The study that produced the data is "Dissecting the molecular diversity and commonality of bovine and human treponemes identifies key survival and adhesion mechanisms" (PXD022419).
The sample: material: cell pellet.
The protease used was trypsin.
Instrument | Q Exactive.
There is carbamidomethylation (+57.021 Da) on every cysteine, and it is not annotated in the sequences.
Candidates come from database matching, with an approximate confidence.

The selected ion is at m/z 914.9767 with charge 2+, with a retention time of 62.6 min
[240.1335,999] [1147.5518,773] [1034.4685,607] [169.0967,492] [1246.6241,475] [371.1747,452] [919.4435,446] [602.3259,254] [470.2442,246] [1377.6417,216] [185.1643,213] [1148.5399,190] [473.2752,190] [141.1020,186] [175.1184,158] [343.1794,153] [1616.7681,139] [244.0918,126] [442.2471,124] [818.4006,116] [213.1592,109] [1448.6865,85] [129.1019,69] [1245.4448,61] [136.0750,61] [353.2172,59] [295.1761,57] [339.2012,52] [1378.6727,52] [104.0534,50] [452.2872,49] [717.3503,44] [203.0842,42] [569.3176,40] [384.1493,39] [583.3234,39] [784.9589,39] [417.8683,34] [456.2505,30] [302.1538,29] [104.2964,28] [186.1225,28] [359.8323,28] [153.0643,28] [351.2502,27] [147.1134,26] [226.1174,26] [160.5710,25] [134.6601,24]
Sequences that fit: {"IVPAAMVIDTTDENALR": "99%"}
Mods: none
Molecular formula: C78H133N21O27S
Precursor mass error: -0.7 ppm
Explained intensity: 84%
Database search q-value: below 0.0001
Residues whose order the peaks leave open: I1-V2, P3-A4, N14-L16
Peak labels: 175.1184 y1, 473.2752 y4, 602.3259 y5, 717.3503 y6, 818.4006 y7, 919.4435 y8, 1034.4685 y9, 1147.5518 y10, 1246.6241 y11, 1377.6417 y12, 1448.6865 y13, 1616.7681 y15, 213.1592 b2, 452.2872 b5, 583.3234 b6, 456.2505 y4-17, 185.1643 a2, 141.1020 internal PA-28, 169.0967 internal PA, 203.0842 internal AM, 240.1335 internal PAA, 244.0918 internal EN, 302.1538 internal AMV, 339.2012 internal VPAA, 371.1747 internal PAAM, 470.2442 internal PAAMV, 104.0534 immonium M